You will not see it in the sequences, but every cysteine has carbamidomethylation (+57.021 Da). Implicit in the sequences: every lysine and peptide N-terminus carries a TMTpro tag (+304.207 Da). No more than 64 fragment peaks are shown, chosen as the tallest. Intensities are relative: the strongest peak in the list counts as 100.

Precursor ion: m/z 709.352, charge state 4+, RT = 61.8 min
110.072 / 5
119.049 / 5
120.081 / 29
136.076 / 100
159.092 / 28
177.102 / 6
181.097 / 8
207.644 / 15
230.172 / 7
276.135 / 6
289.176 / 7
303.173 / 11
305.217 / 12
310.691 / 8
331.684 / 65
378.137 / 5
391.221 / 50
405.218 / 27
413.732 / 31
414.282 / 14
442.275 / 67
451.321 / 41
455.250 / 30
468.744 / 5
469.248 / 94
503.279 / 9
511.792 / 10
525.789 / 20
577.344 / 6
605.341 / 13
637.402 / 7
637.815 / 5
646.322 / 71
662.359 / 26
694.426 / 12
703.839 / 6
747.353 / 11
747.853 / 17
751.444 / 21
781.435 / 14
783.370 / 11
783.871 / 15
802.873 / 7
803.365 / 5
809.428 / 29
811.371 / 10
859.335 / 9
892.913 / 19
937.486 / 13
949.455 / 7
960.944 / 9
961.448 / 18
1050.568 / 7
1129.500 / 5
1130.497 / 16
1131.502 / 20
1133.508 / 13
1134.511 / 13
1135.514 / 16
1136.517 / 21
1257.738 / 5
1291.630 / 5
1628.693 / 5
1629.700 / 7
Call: HYGFQLYQSDPSGNYGGWK, carrying a sodium ion in place of a proton (+21.982 Da) at an undetermined site
Estimated confidence: 90%
Also possible: n/a
From protein: Proteasome subunit alpha type-4 (PSMA4, P25789); Species: Homo sapiens; Observed mass: 2833.379 Da
Ions assigned: 136.076 (Imm-Y), 469.248 (b5++), 442.275 (b1), 331.684 (b3++), 451.321 (y1), 809.428 (b4), 120.081 (Imm-F), 159.092 (Imm-W), 405.218 (b4++), 662.359 (b3), 751.444 (y4), 525.789 (b6++), 892.913 (y13++), 961.448 (b14++ isotope), 747.853 (y11++ isotope), 783.871 (b10++ isotope), 781.435 (a4), 414.282 (a1), 937.486 (b5), 605.341 (b2), 305.217 (whole tag), 694.426 (y3), 747.353 (y11++), 783.370 (b10++), 303.173 (b2++), 960.944 (b14++), 310.691 (y2-NH3++), 949.455 (y14++), 802.873 (y12-NH3++), 637.402 (y2), 1050.568 (b6), 703.839 (y10++), 577.344 (a2), 276.135 (internal FQ), 110.072 (Imm-H)

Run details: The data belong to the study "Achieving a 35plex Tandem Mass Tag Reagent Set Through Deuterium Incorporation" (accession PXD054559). Sample organism: Homo sapiens. Sample conditions: material: cells. enzyme=trypsin. Frag. method: HCD.